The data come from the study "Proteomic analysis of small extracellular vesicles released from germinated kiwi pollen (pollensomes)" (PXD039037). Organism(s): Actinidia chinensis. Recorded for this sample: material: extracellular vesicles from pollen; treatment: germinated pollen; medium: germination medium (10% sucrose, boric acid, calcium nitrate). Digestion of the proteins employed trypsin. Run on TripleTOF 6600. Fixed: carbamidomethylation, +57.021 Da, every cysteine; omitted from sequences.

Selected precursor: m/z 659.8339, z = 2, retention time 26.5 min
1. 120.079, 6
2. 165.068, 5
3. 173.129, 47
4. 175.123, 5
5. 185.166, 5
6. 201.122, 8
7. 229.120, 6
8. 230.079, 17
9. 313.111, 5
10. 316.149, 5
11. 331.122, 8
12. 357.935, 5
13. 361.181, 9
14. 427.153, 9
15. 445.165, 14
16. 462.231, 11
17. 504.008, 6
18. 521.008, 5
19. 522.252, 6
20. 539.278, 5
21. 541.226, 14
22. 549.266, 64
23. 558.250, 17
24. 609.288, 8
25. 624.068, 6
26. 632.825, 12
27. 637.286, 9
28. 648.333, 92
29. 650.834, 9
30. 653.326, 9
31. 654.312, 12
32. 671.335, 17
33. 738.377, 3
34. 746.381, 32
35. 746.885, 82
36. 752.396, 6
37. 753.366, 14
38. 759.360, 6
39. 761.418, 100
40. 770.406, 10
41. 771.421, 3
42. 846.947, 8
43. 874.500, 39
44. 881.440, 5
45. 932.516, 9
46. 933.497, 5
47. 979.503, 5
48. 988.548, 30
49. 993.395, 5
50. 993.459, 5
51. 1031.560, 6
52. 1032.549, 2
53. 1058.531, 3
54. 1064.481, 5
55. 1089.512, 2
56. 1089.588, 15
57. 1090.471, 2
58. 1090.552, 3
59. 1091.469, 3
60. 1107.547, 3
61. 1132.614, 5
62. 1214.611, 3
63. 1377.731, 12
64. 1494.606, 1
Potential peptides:
#1 DNTNLLVSTADR: 99%
Share of listed intensity explained: 59% | Cleavages seen: 8 of 11 | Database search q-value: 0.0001 | Measured neutral mass: 1317.653 Da | Residues whose order the peaks leave open: D1-N2, A10-R12
Ions assigned:
y3: 361.181
y4: 462.231
y5: 549.266
y6: 648.333
y7: 761.418
y8: 874.500
y9: 988.548
y10: 1089.588
b2: 230.079
b3: 331.122
b4: 445.165
b5: 558.250
b6: 671.335
b7: 770.406
b3-H2O: 313.111
b4-H2O: 427.153
b5-NH3: 541.226
b6-H2O: 653.326
b6-NH3: 654.312
b7-H2O: 752.396
b7-NH3: 753.366
parent-H2O^2: 650.834